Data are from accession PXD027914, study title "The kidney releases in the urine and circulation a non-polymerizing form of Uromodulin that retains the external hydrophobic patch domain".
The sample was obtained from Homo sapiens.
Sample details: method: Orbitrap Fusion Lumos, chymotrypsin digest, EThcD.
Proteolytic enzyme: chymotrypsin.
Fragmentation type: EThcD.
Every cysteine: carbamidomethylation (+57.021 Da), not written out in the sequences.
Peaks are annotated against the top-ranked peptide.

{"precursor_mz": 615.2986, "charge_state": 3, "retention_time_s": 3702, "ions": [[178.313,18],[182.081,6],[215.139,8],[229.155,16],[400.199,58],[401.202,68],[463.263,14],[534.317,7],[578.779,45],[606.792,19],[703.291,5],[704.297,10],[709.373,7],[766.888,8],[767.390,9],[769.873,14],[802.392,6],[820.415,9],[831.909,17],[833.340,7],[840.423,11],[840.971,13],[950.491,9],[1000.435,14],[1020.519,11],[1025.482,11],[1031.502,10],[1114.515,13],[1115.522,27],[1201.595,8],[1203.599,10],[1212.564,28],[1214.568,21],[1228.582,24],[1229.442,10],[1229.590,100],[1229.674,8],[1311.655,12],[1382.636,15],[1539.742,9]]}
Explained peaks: {"182.081": "y1", "1025.482": "z8", "1382.636": "z11", "769.873": "z12++", "831.909": "b14++", "463.263": "c4", "820.415": "c7", "709.373": "c12++", "766.888": "c13++", "840.423": "c14++", "1539.742": "z12+H", "1311.655": "b11-H2O", "767.390": "c13++ isotope"}
Likeliest peptide: STTREIDREQIADFY (probable)
Mods: none
Formula: C79H122N22O29
Intensity explained: 20%
Backbone bonds with an ion: 6 of 14
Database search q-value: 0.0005